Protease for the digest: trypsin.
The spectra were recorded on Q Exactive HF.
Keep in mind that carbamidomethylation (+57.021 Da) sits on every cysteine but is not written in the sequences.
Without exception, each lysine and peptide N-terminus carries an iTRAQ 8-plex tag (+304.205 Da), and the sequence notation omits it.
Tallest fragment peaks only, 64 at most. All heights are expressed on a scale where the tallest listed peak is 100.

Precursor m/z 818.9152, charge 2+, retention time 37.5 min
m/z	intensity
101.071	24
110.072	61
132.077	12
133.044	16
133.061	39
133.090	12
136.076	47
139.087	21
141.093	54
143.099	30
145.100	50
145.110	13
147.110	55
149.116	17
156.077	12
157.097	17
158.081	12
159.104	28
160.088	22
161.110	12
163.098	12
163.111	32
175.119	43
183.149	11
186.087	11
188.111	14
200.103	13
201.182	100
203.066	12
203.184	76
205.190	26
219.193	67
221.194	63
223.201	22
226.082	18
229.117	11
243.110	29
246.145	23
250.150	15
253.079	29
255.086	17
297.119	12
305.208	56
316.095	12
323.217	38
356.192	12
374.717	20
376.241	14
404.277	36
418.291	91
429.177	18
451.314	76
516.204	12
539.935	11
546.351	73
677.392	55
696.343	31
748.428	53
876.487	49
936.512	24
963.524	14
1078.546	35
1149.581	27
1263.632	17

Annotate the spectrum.
133.061 = y1 +N, 246.145 = y2 +I, 418.291 = b1 +L, 546.351 = b2 +Q, 677.392 = b3 +M, 748.428 = b4 +A, 876.487 = b5 +Q, 963.524 = b6 +S, 1078.546 = b7 +D, 1149.581 = b8 +A, 1263.632 = b9 +N, 229.117 = y2-NH3, 356.192 = y3-H2O, 101.071 = Q immonium

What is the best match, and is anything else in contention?
LQMAQSDANQIN [0.99]

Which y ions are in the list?
y1 and y2.